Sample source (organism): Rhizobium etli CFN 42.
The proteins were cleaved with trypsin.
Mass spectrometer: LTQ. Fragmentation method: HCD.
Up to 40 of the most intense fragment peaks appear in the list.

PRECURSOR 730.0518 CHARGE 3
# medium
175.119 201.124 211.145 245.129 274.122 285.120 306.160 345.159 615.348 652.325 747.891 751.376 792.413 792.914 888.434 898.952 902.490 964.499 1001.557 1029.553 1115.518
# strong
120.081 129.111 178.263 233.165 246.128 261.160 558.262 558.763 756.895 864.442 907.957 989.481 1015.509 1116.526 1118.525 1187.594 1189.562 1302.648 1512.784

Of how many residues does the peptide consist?
Residues: 20.

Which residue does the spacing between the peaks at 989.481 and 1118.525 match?
The residue mass of glutamate (E) is 129.043, which matches the gap of 129.044.

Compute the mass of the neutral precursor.
A neutral mass of 2187.134 Da follows from (m/z − 1.00728) × 3.

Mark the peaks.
{"a2": 233.165, "b2": 261.160, "y13^2": 756.895, "y10": 1189.562, "F immonium": 120.081, "y9": 1118.525, "y8": 989.481, "y13": 1512.784, "y16^2": 864.442, "y11": 1302.648, "y18^2": 964.499, "y7": 888.434, "y1": 175.119, "y6": 751.376, "y14^2+i": 792.914, "y14^2": 792.413, "int. IS": 201.124, "y13-H2O^2": 747.891, "int. PL": 211.145}

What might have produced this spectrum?
#1 LFISGSAPLLAETHTEFQAR, 99%

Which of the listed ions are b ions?
b2.

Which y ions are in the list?
y1, y6, y7, y8, y9, y10, y11, y13, y14, y16 and y18.

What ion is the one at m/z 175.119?
The peak at m/z 175.119 comes from y1, that is, the last residue (R), charge 1+.